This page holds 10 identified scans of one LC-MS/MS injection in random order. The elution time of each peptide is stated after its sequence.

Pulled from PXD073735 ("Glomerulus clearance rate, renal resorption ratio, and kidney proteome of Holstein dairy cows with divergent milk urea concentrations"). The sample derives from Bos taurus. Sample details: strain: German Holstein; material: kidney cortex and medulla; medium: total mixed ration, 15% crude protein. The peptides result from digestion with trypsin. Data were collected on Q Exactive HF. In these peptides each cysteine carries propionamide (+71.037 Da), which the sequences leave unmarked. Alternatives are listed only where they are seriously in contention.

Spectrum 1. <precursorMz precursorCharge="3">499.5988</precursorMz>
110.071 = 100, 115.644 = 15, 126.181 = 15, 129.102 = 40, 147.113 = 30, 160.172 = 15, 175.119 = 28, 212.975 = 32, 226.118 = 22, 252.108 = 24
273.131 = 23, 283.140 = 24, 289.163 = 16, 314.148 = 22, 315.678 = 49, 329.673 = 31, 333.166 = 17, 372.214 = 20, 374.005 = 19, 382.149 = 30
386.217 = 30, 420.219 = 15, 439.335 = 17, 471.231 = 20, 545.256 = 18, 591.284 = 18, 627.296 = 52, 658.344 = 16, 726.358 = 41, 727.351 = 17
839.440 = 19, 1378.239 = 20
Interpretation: HNVHGIIVSNHGGR [secure, 99%]
Fragment assignments: H immonium 110.071, y1 175.119, b2 252.108, b5²⁺ 273.131, y3 289.163, y6²⁺ 314.148, b6²⁺ 329.673, b3-H2O 333.166, b7²⁺ 386.217, b5 545.256, y6 627.296, b6 658.344, y7 726.358, y8 839.440
tR = 12.4 min

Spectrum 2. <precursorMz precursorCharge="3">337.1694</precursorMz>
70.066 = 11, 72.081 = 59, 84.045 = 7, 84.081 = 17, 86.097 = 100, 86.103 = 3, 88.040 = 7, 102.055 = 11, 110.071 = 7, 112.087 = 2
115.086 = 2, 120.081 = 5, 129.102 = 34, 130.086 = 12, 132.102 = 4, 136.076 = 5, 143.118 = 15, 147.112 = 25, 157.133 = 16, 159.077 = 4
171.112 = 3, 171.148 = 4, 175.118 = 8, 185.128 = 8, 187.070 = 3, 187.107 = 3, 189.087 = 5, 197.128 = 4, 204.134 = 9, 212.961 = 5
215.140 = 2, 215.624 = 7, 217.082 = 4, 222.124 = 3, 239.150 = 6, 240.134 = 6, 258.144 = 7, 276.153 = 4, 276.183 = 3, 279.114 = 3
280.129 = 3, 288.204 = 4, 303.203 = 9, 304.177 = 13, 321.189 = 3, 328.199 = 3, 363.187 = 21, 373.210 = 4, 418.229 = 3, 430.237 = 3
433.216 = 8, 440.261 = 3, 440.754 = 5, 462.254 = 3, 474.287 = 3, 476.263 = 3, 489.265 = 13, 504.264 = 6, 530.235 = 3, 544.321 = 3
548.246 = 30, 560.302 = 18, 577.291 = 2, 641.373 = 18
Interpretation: RFEDVSEK [secure, 99%]
Fragment assignments: V immonium 72.081, E-H2O immonium 84.045, K-NH3 immonium 84.081, D immonium 88.040, E immonium 102.055, R-NH3 immonium 112.087, F immonium 120.081, y1-H2O 129.102, y1-NH3 130.086, y1 147.112, y2-H2O 258.144, y2 276.153, a2 276.183, b2 304.177, y3 363.187, b3 433.216, y4 462.254, b4-H2O 530.235, b4 548.246
Looks chimeric with: LAADVGK (2+, m/z 337.20): b2 185.128, y2 204.134, y3 303.203, y4 418.229, y5 489.265, y6 560.302
tR = 14.4 min

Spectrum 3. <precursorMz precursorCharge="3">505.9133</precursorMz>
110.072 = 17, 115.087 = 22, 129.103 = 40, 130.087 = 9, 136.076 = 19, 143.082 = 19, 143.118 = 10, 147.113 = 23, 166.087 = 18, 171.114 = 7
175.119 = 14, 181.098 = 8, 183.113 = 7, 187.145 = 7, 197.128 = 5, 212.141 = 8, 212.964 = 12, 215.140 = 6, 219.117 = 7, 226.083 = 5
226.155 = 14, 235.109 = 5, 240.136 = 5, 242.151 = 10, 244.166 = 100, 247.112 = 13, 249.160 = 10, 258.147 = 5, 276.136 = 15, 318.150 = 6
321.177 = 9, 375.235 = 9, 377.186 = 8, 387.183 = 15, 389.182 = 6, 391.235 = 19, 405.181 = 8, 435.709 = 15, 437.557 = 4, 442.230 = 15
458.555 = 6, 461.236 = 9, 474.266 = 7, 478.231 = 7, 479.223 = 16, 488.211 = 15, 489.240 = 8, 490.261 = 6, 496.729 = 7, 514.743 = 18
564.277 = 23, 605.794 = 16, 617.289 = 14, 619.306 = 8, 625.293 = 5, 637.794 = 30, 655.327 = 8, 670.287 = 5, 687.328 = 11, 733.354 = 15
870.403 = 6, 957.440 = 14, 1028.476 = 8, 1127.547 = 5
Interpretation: AAVM(ox)VASHNEDTVR [secure, 99%]
Fragment assignments: H immonium 110.072, a2 115.087, b2 143.082, y1 175.119, internal-VAS-H2O 240.136, b3 242.151, internal-VAS 258.147, internal-AVM(ox) 318.150, y3 375.235, b4 389.182, internal-M(ox)VAS 405.181, y7²⁺ 435.709, y12³⁺ 458.555, y8²⁺ 479.223, y4 490.261, y9²⁺ 514.743, y10²⁺ 564.277, y11-CH4SO²⁺ 605.794, y5 619.306, y11²⁺ 637.794, y12-CH4SO²⁺ 655.327, y12²⁺ 687.328, y6 733.354, y7 870.403, y8 957.440, y9 1028.476, y10 1127.547
tR = 16.5 min

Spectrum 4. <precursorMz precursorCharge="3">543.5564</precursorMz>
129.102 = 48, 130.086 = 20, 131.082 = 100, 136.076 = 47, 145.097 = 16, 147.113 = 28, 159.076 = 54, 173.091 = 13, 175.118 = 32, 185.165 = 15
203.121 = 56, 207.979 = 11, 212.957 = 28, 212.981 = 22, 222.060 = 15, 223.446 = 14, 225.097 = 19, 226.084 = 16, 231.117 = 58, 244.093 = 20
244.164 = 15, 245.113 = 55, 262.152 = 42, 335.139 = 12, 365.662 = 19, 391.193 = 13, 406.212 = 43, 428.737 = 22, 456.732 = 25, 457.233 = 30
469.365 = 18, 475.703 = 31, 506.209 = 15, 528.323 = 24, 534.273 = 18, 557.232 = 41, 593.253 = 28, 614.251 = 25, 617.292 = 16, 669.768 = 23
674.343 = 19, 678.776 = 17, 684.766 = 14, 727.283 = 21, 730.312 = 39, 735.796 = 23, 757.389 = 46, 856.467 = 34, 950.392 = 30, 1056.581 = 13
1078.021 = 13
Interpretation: SANENYGYHSDESR [secure, 99%]
Fragment assignments: a2 131.082, Y immonium 136.076, b2 159.076, y1 175.118, internal-HS 225.097, internal-NE-H2O 226.084, internal-NE 244.093, y2 262.152, y6²⁺ 365.662, y3 391.193, y8²⁺ 475.703, y9²⁺ 557.232, y5 593.253, y10²⁺ 614.251, y11-H2O²⁺ 669.768, y11²⁺ 678.776, y12-NH3²⁺ 727.283, y6 730.312, y12²⁺ 735.796, y8 950.392
tR = 13.7 min

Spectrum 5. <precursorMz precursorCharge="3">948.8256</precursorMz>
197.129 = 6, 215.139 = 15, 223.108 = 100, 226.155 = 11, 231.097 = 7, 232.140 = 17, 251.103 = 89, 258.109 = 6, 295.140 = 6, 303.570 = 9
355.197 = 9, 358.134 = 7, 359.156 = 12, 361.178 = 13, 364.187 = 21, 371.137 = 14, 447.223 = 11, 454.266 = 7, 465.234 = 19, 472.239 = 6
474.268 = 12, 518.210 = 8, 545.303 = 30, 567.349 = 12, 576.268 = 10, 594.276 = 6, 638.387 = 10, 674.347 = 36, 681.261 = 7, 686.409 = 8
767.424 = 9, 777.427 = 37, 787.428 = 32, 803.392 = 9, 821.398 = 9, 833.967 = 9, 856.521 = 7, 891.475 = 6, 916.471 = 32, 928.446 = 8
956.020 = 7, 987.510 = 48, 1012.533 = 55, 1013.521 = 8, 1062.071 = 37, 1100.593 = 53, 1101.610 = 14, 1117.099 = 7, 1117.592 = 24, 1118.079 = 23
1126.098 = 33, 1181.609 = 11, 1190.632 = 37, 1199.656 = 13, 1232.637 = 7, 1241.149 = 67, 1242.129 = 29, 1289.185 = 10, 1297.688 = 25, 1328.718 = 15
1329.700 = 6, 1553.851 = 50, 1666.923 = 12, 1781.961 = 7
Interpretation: SYLTEQVNQDLPKEVLAELEALEGR [secure, 99%]
Fragment assignments: internal-LT-H2O 197.129, internal-LT 215.139, a2 223.108, internal-PK 226.155, internal-TE 231.097, y2 232.140, b2 251.103, internal-EQ 258.109, internal-PKE 355.197, internal-NQD 358.134, internal-TEQ 359.156, y3 361.178, b3 364.187, b4-H2O 447.223, internal-DLPK 454.266, b4 465.234, internal-LTEQ 472.239, y4 474.268, y5 545.303, internal-PKEVL 567.349, b5-H2O 576.268, b5 594.276, internal-PKEVLA 638.387, y6 674.347, y14²⁺ 777.427, y7 787.428, b7-H2O 803.392, b7 821.398, y15²⁺ 833.967, y16²⁺ 891.475, y8 916.471, y9 987.510, y18²⁺ 1012.533, y19²⁺ 1062.071, y10 1100.593, y20-H2O²⁺ 1117.099, y20-NH3²⁺ 1117.592, y20²⁺ 1126.098, y21-H2O²⁺ 1181.609, y21²⁺ 1190.632, y11 1199.656, y22-NH3²⁺ 1232.637, y22²⁺ 1241.149, y23-NH3²⁺ 1289.185, y23²⁺ 1297.688, y12 1328.718, y14 1553.851, y15 1666.923, y16 1781.961
tR = 81.8 min

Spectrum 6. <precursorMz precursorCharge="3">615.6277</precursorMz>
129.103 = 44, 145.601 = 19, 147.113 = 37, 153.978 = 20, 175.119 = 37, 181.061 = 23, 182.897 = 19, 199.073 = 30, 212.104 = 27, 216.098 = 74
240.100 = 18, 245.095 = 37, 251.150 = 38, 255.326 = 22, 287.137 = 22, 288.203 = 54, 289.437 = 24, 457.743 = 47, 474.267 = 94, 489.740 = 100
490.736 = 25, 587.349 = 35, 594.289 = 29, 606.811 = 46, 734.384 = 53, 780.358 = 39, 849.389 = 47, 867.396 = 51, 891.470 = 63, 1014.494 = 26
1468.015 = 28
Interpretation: HLQQGSESPM(ox)M(ox)IGELR [secure, 99%]
Fragment assignments: y1 175.119, internal-PM(ox) 245.095, b2 251.150, y2 288.203, y8-CH4SO²⁺ 457.743, y4 474.267, y8²⁺ 489.740, y5 587.349, p-CH4SO³⁺ 594.289, y6 734.384, b7 780.358, b8-H2O 849.389, b8 867.396
tR = 29.5 min

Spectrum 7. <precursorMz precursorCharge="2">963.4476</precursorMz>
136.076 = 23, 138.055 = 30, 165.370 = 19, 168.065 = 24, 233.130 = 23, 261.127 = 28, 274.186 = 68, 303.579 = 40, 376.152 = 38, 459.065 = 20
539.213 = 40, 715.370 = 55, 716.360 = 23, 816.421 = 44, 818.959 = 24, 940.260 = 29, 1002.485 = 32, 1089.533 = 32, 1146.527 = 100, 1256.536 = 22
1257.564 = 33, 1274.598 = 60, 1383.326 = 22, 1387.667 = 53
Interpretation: M(ox)LDYLQGSGETPQTDVR [secure, 99%]
Fragment assignments: Y immonium 136.076, a2 233.130, b2 261.127, y2 274.186, b3 376.152, b4 539.213, y6 715.370, b6-CH4SO 716.360, y7 816.421, y9 1002.485, y10 1089.533, y11 1146.527, y12-NH3 1257.564, y12 1274.598, y13 1387.667
tR = 44.3 min

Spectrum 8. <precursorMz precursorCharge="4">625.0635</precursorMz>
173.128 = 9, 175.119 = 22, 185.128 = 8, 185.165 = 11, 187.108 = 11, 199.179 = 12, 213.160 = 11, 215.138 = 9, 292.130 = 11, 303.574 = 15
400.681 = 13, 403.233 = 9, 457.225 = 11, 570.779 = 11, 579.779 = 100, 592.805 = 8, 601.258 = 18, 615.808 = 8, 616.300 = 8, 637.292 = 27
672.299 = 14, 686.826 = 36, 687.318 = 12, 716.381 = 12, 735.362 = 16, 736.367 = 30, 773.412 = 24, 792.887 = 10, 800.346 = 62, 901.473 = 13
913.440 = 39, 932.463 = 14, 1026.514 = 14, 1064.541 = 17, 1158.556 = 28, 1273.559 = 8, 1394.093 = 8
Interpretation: AREDEAQLLVVDPETDEHFKR [secure, 99%]
Fragment assignments: y1 175.119, internal-LV-CO 185.165, internal-LV 213.160, b5-H2O²⁺ 292.130, b7²⁺ 400.681, b8²⁺ 457.225, y9-H2O²⁺ 570.779, y9²⁺ 579.779, b5 601.258, y10²⁺ 637.292, b6 672.299, y11²⁺ 686.826, y5 716.381, y12²⁺ 736.367, b7 800.346, b8 913.440, y7 932.463, b9 1026.514, y9 1158.556, y10 1273.559
Looks chimeric with: LAYQELQIDR (2+, m/z 624.83): b2 185.128, y3 403.233, y6 773.412, y7 901.473, y8 1064.541
tR = 46.1 min

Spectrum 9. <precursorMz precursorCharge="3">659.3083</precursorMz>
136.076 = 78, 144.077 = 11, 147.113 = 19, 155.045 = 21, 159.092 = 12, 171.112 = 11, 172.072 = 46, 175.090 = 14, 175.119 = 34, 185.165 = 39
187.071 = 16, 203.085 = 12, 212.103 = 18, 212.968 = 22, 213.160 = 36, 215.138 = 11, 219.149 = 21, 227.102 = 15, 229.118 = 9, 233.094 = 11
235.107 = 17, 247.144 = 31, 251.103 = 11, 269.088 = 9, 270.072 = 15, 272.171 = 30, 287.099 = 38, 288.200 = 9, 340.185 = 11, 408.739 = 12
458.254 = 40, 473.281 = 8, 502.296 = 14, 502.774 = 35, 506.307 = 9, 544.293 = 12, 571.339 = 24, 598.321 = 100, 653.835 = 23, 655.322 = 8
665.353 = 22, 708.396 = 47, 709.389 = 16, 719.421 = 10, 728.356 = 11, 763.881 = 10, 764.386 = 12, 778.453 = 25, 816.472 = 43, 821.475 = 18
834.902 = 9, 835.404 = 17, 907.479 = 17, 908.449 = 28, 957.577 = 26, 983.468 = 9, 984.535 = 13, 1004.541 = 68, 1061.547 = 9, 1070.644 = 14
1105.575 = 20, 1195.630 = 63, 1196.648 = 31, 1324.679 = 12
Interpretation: NGDYAMEPNYLHIWPR [secure, 99%]
Fragment assignments: Y immonium 136.076, a2 144.077, b2-NH3 155.045, W immonium 159.092, b2 172.072, internal-AM-CO 175.090, y1 175.119, internal-AM 203.085, internal-PN 212.103, internal-EP 227.102, internal-YA 235.107, b3-H2O 269.088, b3-NH3 270.072, y2 272.171, b3 287.099, y3 458.254, y4 571.339, y9²⁺ 598.321, y10-H2O²⁺ 653.835, y5 708.396, y11²⁺ 728.356, y12²⁺ 763.881, y12²⁺ isotope 764.386, y6 821.475, y7 984.535, y9 1195.630, y10 1324.679
tR = 63.2 min

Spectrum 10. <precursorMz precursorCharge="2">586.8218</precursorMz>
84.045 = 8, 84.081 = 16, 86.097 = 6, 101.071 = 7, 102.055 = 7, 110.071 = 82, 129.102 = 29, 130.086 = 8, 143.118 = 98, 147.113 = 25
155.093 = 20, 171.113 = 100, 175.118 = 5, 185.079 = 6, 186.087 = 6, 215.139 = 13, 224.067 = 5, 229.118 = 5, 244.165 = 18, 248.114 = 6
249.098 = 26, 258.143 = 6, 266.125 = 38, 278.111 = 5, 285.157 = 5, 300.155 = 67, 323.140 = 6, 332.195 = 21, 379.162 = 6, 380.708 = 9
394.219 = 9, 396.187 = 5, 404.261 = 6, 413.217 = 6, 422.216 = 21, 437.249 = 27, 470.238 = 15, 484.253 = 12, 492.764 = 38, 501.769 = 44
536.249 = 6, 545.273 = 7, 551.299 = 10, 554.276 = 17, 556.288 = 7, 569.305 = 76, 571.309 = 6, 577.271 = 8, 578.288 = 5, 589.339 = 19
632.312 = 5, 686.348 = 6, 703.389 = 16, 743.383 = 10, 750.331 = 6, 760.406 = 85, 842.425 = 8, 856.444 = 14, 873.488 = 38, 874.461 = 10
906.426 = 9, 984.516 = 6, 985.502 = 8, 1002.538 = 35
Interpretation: AVELGNGQTRK [secure, 99%]
Fragment assignments: E-H2O immonium 84.045, K-NH3 immonium 84.081, L/I immonium 86.097, Q immonium 101.071, E immonium 102.055, y1-H2O 129.102, y1-NH3 130.086, a2 143.118, y1 147.113, b2 171.113, internal-GQ 186.087, internal-VE 229.118, internal-LGN 285.157, b3 300.155, y7²⁺ 380.708, y3 404.261, y8²⁺ 437.249, y9-H2O²⁺ 492.764, y9²⁺ 501.769, y10²⁺ 551.299, y5 589.339, y6 703.389, y7-NH3 743.383, y7 760.406, y8 873.488, y9-H2O 984.516, y9-NH3 985.502, y9 1002.538
tR = 10.9 min